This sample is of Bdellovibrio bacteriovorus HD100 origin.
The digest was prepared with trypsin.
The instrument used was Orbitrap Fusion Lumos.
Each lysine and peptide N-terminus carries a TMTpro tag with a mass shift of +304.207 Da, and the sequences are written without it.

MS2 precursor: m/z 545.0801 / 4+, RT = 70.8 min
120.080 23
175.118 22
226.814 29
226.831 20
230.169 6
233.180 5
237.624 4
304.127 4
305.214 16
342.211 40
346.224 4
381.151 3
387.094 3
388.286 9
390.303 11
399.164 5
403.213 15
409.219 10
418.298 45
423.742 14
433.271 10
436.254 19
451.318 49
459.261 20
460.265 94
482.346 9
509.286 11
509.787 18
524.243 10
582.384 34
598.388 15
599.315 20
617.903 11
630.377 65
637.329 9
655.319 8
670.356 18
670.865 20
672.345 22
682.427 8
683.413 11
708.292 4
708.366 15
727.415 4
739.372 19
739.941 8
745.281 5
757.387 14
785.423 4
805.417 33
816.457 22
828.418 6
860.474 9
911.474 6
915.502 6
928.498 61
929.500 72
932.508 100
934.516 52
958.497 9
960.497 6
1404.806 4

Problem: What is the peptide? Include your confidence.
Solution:
1) IKLAEAEDTFK | confident, 99%

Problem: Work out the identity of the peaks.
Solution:
ion	m/z
imm(F)	120.08
cleaved tag	305.21
a1	390.30
b1	418.30
y1	451.32
b3^2	482.35
b5^2	582.38
y2	598.39
b6^2	617.90
b7^2	682.43
b8^2	739.94

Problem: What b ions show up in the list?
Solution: b1, b3, b5, b6, b7 and b8.